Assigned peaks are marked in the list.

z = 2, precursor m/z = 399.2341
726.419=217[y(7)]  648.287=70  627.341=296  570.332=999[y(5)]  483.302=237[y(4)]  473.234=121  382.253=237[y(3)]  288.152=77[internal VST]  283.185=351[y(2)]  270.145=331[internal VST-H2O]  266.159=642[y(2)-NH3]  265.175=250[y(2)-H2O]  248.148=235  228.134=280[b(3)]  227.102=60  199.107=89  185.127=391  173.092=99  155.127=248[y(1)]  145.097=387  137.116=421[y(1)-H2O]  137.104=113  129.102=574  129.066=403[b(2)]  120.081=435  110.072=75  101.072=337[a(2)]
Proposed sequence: AGVSTVQK[Label:13C(6)15N(2)]
Confidence: 99%
Other contenders: none
Molecular formula: C27[13C]6H60N8[15N]2O12; Mass error: +0.3 ppm; Intensity explained: 63%; Backbone bonds with an ion: 7 of 7

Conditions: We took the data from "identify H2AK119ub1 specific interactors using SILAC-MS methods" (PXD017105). The biological source of the sample is Homo sapiens. Sample details: strain: HEK293T; material: nuclear extract pull-down; extract: mononucleosome pull-down, in-gel digest; bait: H2AK119ub1 mononucleosome and unmodified H2A mononucleosome mixed. The protease here was trypsin. Note that the data were acquired on Q Exactive with HCD fragmentation.